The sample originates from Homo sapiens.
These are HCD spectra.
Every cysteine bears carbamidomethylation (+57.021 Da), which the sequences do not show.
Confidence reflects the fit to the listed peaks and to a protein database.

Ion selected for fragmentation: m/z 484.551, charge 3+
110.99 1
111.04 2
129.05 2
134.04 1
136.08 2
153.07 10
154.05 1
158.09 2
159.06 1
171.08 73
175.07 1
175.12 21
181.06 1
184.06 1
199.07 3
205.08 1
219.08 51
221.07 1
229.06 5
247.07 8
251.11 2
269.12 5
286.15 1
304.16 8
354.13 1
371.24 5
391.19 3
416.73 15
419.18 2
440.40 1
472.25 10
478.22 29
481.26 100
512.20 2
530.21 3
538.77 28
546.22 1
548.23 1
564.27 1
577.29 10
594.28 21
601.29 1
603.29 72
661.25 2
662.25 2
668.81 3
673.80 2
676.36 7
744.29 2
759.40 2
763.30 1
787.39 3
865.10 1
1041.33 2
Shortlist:
* DMEDERVVSSER	0.99
PTMs: none
Theoretical neutral mass: 1450.6358 Da
Explained intensity: 74%
Backbone bonds with an ion: 11 of 11
Precursor neutral mass: 1450.631 Da
Stretches of unproven order: none
Assigned peaks:
158.09 → y1-NH3
175.07 → int(SS)
175.12 → y1
219.08 → a2
229.06 → b2-H2O
247.07 → b2
286.15 → y2-H2O
304.16 → y2
391.19 → y3
416.73 → y7++
472.25 → y8-H2O++
478.22 → y4
481.26 → y8++
538.77 → y9++
577.29 → y5
594.28 → y10-H2O++
603.29 → y10++
668.81 → y11++
676.36 → y6